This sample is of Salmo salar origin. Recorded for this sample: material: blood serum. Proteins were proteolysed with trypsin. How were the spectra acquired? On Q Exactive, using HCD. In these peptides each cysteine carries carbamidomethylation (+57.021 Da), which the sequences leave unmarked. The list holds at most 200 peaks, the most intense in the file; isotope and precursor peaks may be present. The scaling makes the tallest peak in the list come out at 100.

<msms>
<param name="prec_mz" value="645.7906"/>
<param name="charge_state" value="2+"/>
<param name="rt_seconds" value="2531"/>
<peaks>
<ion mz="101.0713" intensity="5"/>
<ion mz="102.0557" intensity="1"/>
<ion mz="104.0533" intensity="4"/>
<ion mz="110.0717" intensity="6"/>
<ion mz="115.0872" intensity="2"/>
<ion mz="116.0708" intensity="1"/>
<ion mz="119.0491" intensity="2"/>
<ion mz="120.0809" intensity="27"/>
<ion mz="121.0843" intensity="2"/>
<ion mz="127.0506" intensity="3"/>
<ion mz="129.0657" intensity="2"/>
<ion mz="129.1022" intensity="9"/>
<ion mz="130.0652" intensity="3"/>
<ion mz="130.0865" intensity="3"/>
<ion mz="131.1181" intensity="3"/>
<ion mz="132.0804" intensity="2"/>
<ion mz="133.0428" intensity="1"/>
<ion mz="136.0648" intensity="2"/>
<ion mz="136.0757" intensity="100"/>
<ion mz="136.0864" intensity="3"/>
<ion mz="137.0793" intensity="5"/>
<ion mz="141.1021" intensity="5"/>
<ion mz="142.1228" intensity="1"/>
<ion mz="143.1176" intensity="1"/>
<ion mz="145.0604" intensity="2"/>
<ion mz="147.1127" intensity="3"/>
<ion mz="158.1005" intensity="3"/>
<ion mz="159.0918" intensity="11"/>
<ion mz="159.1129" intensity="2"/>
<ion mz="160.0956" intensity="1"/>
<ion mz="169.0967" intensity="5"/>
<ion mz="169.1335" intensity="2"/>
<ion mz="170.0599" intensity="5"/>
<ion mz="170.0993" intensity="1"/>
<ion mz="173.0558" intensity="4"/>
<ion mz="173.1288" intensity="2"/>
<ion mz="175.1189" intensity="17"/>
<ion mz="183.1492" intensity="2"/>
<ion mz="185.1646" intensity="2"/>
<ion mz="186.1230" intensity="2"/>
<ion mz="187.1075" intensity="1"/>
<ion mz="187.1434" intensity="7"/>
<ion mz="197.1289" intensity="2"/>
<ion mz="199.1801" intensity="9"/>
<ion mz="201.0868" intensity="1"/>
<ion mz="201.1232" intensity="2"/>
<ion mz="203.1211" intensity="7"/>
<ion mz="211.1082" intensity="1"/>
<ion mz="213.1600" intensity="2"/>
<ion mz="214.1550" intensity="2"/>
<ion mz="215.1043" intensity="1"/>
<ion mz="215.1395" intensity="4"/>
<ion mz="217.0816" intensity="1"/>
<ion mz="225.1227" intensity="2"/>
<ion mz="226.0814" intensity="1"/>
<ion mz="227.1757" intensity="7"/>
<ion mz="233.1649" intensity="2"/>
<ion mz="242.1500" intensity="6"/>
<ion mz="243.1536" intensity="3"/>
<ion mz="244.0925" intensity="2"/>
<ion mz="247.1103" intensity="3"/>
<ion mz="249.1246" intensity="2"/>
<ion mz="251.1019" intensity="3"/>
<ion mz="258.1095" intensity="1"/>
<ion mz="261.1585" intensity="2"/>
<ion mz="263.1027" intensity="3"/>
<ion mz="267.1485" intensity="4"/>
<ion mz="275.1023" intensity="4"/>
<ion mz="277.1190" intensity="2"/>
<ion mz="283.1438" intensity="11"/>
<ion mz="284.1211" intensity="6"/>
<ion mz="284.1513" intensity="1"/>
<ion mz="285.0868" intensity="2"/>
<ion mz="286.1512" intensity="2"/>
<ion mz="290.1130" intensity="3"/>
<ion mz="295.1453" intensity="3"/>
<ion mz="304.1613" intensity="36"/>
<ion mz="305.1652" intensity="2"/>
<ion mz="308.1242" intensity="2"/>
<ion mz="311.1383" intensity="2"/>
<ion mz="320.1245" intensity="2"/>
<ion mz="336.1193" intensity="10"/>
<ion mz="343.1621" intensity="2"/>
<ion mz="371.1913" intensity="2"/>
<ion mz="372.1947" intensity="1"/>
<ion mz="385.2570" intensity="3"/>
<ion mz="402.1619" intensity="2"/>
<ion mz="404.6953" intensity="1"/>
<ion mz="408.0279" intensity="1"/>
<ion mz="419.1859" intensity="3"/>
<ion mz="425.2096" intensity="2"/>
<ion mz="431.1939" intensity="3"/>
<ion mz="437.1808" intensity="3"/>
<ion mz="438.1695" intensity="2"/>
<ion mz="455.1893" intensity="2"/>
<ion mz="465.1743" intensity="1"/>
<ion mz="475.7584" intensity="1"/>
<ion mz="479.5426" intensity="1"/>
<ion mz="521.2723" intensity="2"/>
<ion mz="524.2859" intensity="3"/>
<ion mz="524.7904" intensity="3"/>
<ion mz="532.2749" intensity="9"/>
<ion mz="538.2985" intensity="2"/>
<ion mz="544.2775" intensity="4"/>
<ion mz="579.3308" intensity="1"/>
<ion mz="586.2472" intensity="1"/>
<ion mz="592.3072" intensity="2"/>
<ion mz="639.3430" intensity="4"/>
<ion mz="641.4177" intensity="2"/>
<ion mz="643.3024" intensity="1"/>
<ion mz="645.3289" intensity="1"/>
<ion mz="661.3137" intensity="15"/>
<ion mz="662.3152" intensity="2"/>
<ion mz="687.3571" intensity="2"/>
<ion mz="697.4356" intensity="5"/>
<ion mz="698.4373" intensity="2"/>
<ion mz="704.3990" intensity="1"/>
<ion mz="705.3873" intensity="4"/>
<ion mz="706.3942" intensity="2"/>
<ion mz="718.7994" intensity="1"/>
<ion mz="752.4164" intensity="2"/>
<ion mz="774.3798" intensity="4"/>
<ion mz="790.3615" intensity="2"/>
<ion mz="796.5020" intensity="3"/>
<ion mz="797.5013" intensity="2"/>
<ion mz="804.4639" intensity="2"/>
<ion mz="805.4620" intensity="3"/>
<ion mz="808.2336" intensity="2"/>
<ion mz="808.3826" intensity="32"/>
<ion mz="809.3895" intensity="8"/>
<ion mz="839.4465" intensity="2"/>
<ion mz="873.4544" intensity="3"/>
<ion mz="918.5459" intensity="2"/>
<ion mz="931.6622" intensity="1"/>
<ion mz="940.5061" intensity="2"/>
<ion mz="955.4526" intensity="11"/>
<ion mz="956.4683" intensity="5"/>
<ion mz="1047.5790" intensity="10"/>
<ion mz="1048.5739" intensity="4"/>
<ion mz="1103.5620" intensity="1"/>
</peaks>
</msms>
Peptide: GDYFFELDER
Confidence in the match: 90%
Elemental formula: C59H79N13O20 | Matched intensity: 51% | Cleavages seen: 8 of 9 | Protein: Vitronectin b isoform X1 (vtnb, A0ABM3EP01) | Protein's organism: Salmo salar | Observed mass: 1289.567 Da
Matched peaks: 102.0557 imm E; 120.0809 imm F; 121.0843 imm F iso1; 136.0757 imm Y; 137.0793 imm Y iso1; 145.0604 a2; 173.0558 b2; 175.1189 y1; 249.1246 int FE-CO; 267.1485 int FF-CO; 277.1190 int FE; 283.1438 int YF-CO; 286.1512 y2-H2O; 295.1453 int FF; 304.1613 y2; 305.1652 y2 iso1; 308.1242 a3; 311.1383 int YF; 336.1193 b3; 402.1619 y3-NH3; 404.6953 y6++; 419.1859 y3; 465.1743 b4-H2O; 532.2749 y4; 643.3024 y5-H2O; 661.3137 y5; 662.3152 y5 iso1; 808.3826 y6; 809.3895 y6 iso1; 955.4526 y7